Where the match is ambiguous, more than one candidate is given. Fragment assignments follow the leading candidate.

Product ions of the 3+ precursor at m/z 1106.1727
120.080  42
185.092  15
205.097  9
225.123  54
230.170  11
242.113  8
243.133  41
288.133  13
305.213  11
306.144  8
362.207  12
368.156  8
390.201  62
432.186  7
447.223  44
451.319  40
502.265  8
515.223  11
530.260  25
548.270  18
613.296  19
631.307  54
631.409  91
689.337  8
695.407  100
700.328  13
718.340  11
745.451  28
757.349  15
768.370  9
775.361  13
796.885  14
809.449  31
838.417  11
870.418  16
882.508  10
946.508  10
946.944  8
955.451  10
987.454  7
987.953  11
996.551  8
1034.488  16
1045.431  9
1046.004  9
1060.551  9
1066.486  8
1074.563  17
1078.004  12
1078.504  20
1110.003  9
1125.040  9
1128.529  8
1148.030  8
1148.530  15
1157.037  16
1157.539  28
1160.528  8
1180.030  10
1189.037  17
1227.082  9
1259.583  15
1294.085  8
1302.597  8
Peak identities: 451.319 y1+ +K[TMTpro] | 695.407 y3+ +PM[Oxidation] | 809.449 y4+ +N | 946.508 y5+ +H | 1060.551 y6+ +N | 689.337 y9++ +TTD | 768.370 y11++ +SA | 796.885 y12++ +G | 870.418 y13++ +F | 987.454 y15++ +SM[Oxidation] | 1066.486 y17++ +GT | 1110.003 y18++ +S | 1160.528 y19++ +T | 1189.037 y20++ +G | 243.133 b2+ +[Acetyl]-SL | 390.201 b3+ +F | 447.223 b4+ +G | 548.270 b5+ +T | 631.409 y3-CH4SO+ | 745.451 y4-CH4SO+ | 882.508 y5-CH4SO+ | 996.551 y6-CH4SO+ | 838.417 y13-CH4SO++ | 955.451 y15-CH4SO++ | 1034.488 y17-CH4SO++ | 1078.004 y18-CH4SO++ | 1128.529 y19-CH4SO++ | 1157.037 y20-CH4SO++ | 1180.030 y20-H2O++ | 225.123 b2-H2O+ | 530.260 b5-H2O+ | 631.307 b6-H2O+ | 718.340 b7-H2O+ | 775.361 b8-H2O+ | 362.207 a3+ | 205.097 internal FG | 288.133 internal FGT-H2O | 306.144 internal FGT | 120.080 immonium F | 305.213 cleaved tag | 987.953 y15++ iso1 | 1078.504 y18-CH4SO++ iso1 | 1157.539 y20-CH4SO++ iso1
Interpretation: [Acetyl]-SLFGTTSGFGTSGTSM[Oxidation]FGSATTDNHNPM[Oxidation]K[TMTpro] (firm)
Molecular formula: C134[13C]7H215N35[15N]2O51S2; Mass error: -0.7 ppm; Protein's organism: Homo sapiens; Precursor neutral mass: 3315.496 Da

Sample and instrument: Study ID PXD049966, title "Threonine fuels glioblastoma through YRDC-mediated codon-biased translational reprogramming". In terms of species, the sample is from Homo sapiens. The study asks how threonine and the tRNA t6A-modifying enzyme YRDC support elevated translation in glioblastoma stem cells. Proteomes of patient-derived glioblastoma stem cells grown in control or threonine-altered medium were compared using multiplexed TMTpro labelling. Experimental condition: strain: GSC456; material: glioblastoma stem cells; health: glioblastoma; fraction: 04. Digestion: trypsin. Tandem mass spectra were obtained on Orbitrap Fusion Lumos by means of HCD fragmentation.